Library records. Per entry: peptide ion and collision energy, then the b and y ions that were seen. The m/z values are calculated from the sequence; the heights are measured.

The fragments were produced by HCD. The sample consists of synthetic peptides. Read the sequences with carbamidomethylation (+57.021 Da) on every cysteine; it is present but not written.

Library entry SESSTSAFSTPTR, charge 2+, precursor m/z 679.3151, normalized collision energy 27
175.119 4 y1+
217.082 80 b2+
304.114 31 b3+
373.219 52 y3+
391.146 7 b4+
474.267 33 y4+
484.246 4 y9++
492.194 4 b5+
561.299 70 y5+
571.278 5 y11++
579.226 6 b6+
650.263 5 b7+
708.367 100 y6+
779.405 63 y7+
797.331 3 b8+
866.437 97 y8+
884.363 1 b9+
967.484 45 y9+
1054.516 35 y10+
1141.548 68 y11+

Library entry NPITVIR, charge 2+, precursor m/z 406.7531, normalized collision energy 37
175.119 54 y1+
212.103 3 b2+
288.203 68 y2+
325.187 4 b3+
349.732 1 y6++
387.271 48 y3+
488.319 100 y4+
601.403 38 y5+
698.456 5 y6+

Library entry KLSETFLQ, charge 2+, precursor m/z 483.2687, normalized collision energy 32
147.076 100 y1+
242.186 4 b2+
260.160 18 y2+
329.218 3 b3+
458.261 5 b4+
559.309 12 b5+
706.377 33 b6+
819.461 14 b7+

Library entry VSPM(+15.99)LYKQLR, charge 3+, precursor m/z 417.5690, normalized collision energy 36
175.119 34 y1+
187.108 26 b2+
272.682 2 y4++
288.203 16 y2+
354.214 11 y5++
410.756 9 y6++
416.262 33 y3+
484.273 9 y7++
532.800 17 y8++
544.357 57 y4+
576.316 2 y9++
707.420 100 y5+
820.504 99 y6+
967.539 9 y7+

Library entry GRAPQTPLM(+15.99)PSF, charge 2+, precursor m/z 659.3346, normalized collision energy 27
166.086 2 y1+
214.130 2 b2+
253.118 9 y2+
285.167 2 b3+
350.171 75 y3+
354.693 1 b7++
411.235 5 b8++
484.753 17 b9++
497.206 5 y4+
510.278 6 b5+
533.279 1 b10++
576.795 4 b11++
611.326 19 b6+
707.343 7 y6+
808.391 2 y7+
821.463 14 b8+
968.498 100 b9+

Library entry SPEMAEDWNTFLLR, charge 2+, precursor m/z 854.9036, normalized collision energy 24
175.119 35 y1+
185.092 21 b2+
288.203 18 y2+
314.135 82 b3+
401.287 23 y3+
445.175 37 b4+
516.212 48 b5+
548.355 16 y4+
645.255 29 b6+
649.403 15 y5+
760.282 23 b7+
762.861 7 y12++
763.446 38 y6+
811.388 34 y13++
946.361 9 b8+
949.525 50 y7+
1064.552 84 y8+
1193.595 95 y9+
1264.632 100 y10+
1308.520 5 b11+
1395.673 44 y11+
1421.604 9 b12+
1524.715 24 y12+
1534.688 5 b13+

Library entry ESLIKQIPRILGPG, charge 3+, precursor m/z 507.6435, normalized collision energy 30
173.092 77 y2+
217.082 4 b2+
230.114 23 y3+
330.166 16 b3+
343.198 1 y4+
355.221 3 y7++
443.250 6 b4+
533.324 14 b9++
539.840 3 y10++
571.345 3 b5+
589.866 7 b10++
596.382 3 y11++
612.383 4 y6+
646.408 12 b11++
652.924 7 y12++
674.919 100 b12++
696.440 3 y13++
699.404 14 b6+
709.436 57 y7+
812.488 2 b7+
822.520 3 y8+
950.578 2 y9+

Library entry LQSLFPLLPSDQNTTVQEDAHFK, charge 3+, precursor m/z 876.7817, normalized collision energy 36
147.113 11 y1+
242.150 100 b2+
294.181 29 y2+
329.182 83 b3+
431.240 54 y3+
442.266 7 b4+
502.277 42 y4+
589.334 8 b5+
617.304 23 y5+
746.347 30 y6+
858.895 20 y15++
874.405 39 y7+
973.474 32 y8+
1074.521 35 y9+
1175.569 21 y10+
1289.612 18 y11+
1417.671 8 y12+
1532.698 6 y13+
1619.730 8 y14+
1716.782 39 y15+

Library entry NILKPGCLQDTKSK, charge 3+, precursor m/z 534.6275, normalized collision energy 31
147.113 4 y1+
228.134 24 b2+
232.147 1 y4++
234.145 7 y2+
341.218 4 b3+
353.690 2 y6++
362.240 2 y3+
410.232 2 y7++
463.287 10 y4+
490.247 2 y8++
518.758 2 y9++
567.285 100 y10++
578.314 13 y5+
631.332 26 y11++
687.874 80 y12++
706.373 11 y6+
728.385 2 b13++
744.416 7 y13++
783.418 3 b7+
819.457 5 y7+
896.502 1 b8+
979.488 2 y8+
1036.509 4 y9+
1133.562 33 y10+